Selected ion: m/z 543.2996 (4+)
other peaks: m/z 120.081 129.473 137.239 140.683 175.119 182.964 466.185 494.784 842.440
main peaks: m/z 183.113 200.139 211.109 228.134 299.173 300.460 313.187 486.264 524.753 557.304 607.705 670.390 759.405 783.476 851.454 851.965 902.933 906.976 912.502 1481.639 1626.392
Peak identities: 175.119: y1+; 486.264: y4+; 557.304: y5+; 670.390: y6+; 783.476: y7+; 912.502: y8+; 759.405: y13++; 851.454: y15++; 228.134: b2+; 842.440: y15-H2O++; 906.976: y16-NH3++; 211.109: b2-NH3+; 200.139: a2+; 313.187: int LQA; 120.081: immonium F
Assignment: LNLQALPHFSHELLAPVDR, secure, 99%
Modifications: none; Elemental formula: C99H156N28O27; Calculated mass: 2169.1695 Da; Mass error: -0.1 ppm; Share of listed intensity explained: 67%; Cleavages seen: 9 of 18; Source protein: NudC domain-containing protein 1 (LOC113493680, A0A7E5VGN7); Organism: Trichoplusia ni; Precursor neutral mass: 2169.169 Da; Order taken from the database: L1-N2, L3-Q4, A5-L6, P7-H11, P16-D18

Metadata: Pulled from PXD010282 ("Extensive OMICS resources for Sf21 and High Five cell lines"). Species in the dataset: Spodoptera frugiperda and Trichoplusia ni. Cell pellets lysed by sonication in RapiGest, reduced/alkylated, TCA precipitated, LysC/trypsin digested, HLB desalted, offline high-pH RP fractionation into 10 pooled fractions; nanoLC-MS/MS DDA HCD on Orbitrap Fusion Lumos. The sample: strain: High Five; material: cells; extract: tryptic peptides, high pH reversed-phase prefractionated; method: MaxQuant Andromeda peak list, HCD FTMS. Enzyme: trypsin. Fragments with a clear isotope pattern were recalculated as singly charged ions.